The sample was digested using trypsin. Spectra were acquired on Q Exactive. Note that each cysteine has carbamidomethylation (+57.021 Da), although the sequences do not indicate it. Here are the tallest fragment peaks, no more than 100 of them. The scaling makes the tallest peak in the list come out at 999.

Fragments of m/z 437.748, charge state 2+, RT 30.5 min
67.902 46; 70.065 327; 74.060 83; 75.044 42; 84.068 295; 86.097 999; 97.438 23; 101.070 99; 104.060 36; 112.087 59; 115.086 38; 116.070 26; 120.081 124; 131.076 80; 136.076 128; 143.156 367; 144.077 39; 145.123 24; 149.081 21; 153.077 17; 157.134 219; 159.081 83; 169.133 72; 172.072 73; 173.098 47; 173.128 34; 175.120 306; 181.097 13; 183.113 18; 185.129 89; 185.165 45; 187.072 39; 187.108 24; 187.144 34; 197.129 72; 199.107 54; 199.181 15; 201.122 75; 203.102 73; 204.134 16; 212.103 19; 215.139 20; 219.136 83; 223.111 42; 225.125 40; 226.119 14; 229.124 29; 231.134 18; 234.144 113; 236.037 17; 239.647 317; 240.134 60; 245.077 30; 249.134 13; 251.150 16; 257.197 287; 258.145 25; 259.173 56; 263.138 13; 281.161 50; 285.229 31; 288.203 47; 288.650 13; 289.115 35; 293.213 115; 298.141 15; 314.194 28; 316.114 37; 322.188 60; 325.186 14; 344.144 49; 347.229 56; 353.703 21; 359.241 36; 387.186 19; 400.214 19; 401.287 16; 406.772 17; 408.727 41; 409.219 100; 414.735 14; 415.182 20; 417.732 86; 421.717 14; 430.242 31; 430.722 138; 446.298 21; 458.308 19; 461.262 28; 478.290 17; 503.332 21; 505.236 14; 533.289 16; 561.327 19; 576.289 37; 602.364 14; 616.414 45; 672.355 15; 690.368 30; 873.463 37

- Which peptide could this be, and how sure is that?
  LAEDVLSK
Estimated confidence: very likely
Lower-ranked matches: none in contention

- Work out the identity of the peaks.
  {"imm(L/I)": 86.097, "a2": 157.134, "b2": 185.129, "y4-17^2": 215.139, "y2": 234.144, "y5^2": 281.161, "int AED": 316.114, "int EDV": 344.144, "y3": 347.229, "int AEDV": 415.182, "y4": 446.298, "y5": 561.327, "y6-18": 672.355, "y6": 690.368}

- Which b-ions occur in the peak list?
  b2.

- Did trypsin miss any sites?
  None present.

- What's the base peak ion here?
  The peak at m/z 86.097 is imm(L/I): the immonium ion of leucine or isoleucine.